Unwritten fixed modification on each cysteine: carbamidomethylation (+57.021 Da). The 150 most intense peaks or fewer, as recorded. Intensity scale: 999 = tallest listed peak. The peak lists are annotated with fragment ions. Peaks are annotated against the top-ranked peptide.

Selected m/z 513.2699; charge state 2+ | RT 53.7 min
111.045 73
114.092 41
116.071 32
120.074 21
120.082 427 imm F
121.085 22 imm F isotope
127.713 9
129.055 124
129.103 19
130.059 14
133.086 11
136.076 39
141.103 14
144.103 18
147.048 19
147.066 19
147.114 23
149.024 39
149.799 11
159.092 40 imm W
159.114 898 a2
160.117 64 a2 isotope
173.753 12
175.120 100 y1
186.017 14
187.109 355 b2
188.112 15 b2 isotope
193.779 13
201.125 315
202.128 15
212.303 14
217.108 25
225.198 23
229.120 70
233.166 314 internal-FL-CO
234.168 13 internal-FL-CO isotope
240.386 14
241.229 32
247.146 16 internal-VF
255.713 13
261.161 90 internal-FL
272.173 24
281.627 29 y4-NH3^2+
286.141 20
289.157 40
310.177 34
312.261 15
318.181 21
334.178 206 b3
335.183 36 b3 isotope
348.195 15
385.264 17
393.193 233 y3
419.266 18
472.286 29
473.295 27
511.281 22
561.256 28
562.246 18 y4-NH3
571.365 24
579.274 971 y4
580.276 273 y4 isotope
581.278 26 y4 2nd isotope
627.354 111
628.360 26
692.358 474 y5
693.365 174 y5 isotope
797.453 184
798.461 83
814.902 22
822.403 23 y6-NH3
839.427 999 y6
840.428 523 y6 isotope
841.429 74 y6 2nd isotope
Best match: SVFLWSMR (prob. 0.99)
Modified residues: none
Elemental formula: C48H72N12O11S
Backbone bonds with an ion: 5 of 7
Protein's organism: Homo sapiens
Precursor neutral mass: 1024.525 Da

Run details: Derived from Homo sapiens. Protease: trypsin. Fragmented by HCD.